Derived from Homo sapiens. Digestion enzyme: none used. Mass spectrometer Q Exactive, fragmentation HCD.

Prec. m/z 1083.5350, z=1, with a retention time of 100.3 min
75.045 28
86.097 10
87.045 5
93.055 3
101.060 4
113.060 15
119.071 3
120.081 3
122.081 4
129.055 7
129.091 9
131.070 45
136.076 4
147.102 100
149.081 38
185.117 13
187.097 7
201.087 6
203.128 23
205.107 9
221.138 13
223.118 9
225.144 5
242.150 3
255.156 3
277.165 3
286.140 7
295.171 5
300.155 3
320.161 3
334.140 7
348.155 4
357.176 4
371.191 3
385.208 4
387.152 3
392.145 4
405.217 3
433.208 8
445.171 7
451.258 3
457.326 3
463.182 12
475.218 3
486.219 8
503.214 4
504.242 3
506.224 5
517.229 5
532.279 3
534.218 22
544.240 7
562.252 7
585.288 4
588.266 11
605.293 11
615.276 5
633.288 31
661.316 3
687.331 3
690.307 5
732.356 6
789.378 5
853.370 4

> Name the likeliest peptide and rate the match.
{"AEFDAVVGYL": 0.99}

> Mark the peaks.
mz,ion
86.097,imm L/I
120.081,imm F
136.076,imm Y
201.087,b2
320.161,a3
348.155,b3
451.258,y4
463.182,b4
506.224,a5
534.218,b5
605.293,a6
615.276,b6-H2O
633.288,b6
732.356,b7
789.378,b8

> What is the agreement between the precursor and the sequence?
The error is -0.6 ppm, given a calculated m/z of 1083.5357.

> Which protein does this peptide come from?
ADP-ribosylation factor-like protein 2-binding protein (ARL2BP, Q9Y2Y0), residues 19 to 28.